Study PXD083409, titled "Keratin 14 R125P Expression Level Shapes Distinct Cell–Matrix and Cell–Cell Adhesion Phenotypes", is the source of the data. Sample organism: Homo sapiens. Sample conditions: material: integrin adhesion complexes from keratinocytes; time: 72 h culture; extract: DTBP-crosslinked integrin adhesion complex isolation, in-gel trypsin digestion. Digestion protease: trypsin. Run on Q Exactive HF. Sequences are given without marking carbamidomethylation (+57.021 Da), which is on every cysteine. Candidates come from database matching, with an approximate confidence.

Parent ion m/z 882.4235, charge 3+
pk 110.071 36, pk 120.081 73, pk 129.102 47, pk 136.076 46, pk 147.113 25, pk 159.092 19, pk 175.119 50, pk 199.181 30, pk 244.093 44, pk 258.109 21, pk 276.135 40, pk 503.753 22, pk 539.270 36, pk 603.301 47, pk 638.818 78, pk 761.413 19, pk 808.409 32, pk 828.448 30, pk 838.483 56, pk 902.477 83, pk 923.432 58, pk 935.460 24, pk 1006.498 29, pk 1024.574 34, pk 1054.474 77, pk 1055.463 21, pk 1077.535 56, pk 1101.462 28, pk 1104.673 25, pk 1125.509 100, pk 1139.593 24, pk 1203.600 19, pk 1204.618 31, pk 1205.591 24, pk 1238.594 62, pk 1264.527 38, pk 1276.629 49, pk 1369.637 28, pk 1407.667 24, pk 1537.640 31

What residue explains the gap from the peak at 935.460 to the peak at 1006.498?
Here the gap is 71.038, a match for alanine (A) with its residue mass of 71.037.

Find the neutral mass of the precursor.
2644.249 Da = 3 × (m/z − 1.00728).

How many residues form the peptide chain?
Residue count: 24.

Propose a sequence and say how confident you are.
DQLEAHIQAAQAMLAMDTDETSKK 99%

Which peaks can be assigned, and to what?
immonium H at 110.07, y1-H2O+ at 129.10, y1+ at 147.11, b2+ at 244.09, b9++ at 503.75, b10++ at 539.27, b11++ at 603.30, b12++ at 638.82, y7+ at 808.41, y8+ at 923.43, b8+ at 935.46, b9+ at 1006.50, y9+ at 1054.47, b10+ at 1077.54, y10+ at 1125.51, b11+ at 1205.59, y11+ at 1238.59, b12+ at 1276.63, y12+ at 1369.64, b13+ at 1407.67

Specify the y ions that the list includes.
y1, y7, y8, y9, y10, y11 and y12.

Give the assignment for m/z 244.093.
m/z 244.093 represents b2+, namely the first 2 residues (DQ), charge 1+.